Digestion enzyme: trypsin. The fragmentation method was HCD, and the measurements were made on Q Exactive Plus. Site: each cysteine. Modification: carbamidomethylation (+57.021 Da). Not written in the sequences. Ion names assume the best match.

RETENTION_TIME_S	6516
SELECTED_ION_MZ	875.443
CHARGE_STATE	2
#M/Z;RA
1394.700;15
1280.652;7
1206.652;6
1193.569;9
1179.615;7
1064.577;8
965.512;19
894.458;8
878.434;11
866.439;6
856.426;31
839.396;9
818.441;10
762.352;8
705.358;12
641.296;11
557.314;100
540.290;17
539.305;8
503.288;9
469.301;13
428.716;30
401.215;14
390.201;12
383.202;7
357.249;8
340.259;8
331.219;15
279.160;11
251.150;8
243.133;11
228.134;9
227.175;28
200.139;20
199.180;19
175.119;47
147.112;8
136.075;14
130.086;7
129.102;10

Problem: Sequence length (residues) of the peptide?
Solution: 14 residues.

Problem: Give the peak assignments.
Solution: y1 = 175.119 | y2 = 331.219 | y4 = 557.314 | y7 = 856.426 | y7^2+ = 428.716 | y10^2+ = 641.296 | y12^2+ = 762.352 | b2 = 227.175 | b3 = 340.259 | b4 = 469.301 | b7 = 894.458 | b10 = 1193.569 | y4-H2O = 539.305 | y4-NH3 = 540.290 | y7-NH3 = 839.396 | a2 = 199.180 | p-H2O^2+ = 866.439 | internal-IE = 243.133 | internal-PER = 383.202 | internal-IEF = 390.201 | internal-LIEF = 503.288 | imm. Y = 136.075

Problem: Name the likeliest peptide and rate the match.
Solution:
1. LLIEFYDSPDPERR | 99%

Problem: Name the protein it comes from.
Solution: 1-acyl-sn-glycerol-3-phosphate acyltransferase epsilon (Agpat5, Q9D1E8), residues 292 to 305.

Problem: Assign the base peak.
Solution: You are looking at y4 at m/z 557.314, which corresponds to the last 4 residues (PERR), charge 1+.

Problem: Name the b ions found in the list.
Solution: b2, b3, b4, b7 and b10.

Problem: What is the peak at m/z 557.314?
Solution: m/z 557.314 is y4: the last 4 residues (PERR), charge 1+.